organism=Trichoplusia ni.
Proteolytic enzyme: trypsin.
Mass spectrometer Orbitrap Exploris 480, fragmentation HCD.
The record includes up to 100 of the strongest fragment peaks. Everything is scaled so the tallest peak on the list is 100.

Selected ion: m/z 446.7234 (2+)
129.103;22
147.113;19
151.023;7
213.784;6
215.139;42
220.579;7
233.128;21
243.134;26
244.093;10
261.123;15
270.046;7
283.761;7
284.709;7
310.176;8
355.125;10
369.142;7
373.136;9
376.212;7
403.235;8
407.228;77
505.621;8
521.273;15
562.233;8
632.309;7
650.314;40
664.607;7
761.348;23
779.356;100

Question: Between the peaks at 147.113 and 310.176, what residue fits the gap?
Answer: A residue mass of 163.063, that of tyrosine (Y), matches the observed gap of 163.063.

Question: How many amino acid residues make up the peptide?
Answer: Residue count: 7.

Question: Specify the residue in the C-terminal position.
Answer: K, that is, lysine.

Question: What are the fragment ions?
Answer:
y1	147.113
y2	310.176
y3	407.228
y4	521.273
y5	650.314
y6	779.356
b2	243.134
y1-18	129.103
y5-18	632.309
y6-18	761.348
a2	215.139
internal PY-28	233.128
internal EN	244.093
internal PY	261.123
internal EEN-18	355.125
internal EEN	373.136

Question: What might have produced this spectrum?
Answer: IEENPYK
Certainty: very strong, 99%

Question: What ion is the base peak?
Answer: m/z 779.356, ion y6, the last 6 residues (EENPYK), charge 1+.